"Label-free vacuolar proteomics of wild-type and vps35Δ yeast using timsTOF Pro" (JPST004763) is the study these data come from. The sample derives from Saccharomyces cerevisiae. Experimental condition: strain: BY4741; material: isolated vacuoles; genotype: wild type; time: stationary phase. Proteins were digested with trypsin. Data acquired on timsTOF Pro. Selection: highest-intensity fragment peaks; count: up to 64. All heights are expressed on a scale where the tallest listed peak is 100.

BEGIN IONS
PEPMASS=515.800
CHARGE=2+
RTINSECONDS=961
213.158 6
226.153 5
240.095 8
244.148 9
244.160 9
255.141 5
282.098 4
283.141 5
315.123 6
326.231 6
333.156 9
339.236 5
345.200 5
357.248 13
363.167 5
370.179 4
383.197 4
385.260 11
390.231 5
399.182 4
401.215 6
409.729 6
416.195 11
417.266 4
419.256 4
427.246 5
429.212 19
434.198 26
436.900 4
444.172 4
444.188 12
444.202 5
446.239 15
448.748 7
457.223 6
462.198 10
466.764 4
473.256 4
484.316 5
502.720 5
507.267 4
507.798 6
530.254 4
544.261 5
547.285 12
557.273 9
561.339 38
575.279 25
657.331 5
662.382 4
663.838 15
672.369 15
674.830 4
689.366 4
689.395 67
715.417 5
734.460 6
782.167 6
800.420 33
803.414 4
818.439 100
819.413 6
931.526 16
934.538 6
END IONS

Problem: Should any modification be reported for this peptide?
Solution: No, nothing to report.

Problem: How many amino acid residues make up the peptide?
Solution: It has 9 residues.

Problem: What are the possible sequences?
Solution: VLEQGFLPK
Certainty: 0.99
Competing matches: none

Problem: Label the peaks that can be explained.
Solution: y3 at 357.25; y5 at 561.34; y6 at 689.40; y6++ at 345.20; y7 at 818.44; y7++ at 409.73; y8 at 931.53; b2 at 213.16; y2-H2O at 226.15; y3-H2O at 339.24; y4-NH3++ at 244.15; y6-NH3 at 672.37; y7-H2O at 800.42; y7-NH3++ at 401.22; b6-NH3 at 657.33; int QGF at 333.16; int QGFL at 446.24; int EQGF at 462.20

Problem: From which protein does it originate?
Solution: Alpha-1,3-mannosyltransferase MNN1 (MNN1, P39106), residues 274 to 282.